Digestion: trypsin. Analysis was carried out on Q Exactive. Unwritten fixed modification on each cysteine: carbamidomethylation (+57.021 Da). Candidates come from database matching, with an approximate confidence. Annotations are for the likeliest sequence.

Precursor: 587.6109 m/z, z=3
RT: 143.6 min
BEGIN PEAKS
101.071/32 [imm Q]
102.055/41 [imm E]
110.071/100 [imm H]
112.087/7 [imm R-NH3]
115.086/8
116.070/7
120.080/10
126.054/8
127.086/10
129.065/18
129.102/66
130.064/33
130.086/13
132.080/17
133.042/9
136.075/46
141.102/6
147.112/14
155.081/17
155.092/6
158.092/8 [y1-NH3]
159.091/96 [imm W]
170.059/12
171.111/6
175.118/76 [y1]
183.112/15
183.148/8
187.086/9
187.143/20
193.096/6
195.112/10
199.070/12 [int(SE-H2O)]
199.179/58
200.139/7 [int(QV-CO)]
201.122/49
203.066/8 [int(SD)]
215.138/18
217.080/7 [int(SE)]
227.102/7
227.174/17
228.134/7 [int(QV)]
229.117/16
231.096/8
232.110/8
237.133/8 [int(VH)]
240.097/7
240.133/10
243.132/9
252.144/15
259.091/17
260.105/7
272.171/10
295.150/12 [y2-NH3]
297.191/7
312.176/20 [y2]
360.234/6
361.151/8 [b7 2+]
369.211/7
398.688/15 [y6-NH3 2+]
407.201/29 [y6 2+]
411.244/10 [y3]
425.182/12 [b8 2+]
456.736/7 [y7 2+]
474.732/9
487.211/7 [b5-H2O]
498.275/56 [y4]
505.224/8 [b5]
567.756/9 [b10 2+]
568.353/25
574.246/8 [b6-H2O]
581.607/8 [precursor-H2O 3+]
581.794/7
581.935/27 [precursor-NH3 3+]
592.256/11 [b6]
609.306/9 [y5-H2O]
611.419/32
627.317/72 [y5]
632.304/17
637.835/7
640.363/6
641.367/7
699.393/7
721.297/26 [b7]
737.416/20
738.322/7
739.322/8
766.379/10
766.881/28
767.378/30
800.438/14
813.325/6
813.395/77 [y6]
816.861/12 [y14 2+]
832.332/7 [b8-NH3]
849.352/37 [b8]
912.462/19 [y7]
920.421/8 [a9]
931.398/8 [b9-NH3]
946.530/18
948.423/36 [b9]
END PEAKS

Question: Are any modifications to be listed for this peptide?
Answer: Nope.

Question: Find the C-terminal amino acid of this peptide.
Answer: Arginine (R).

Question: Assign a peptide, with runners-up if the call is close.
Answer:
#1 KSDSSSEQVWESVHR 0.99

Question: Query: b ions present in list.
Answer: b5, b6, b7, b8, b9 and b10.

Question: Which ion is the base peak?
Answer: m/z 110.071 is assigned as imm H, that is, the immonium ion of histidine.

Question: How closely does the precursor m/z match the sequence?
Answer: The theoretical value, m/z 587.6115, yields a relative error of -0.9 ppm.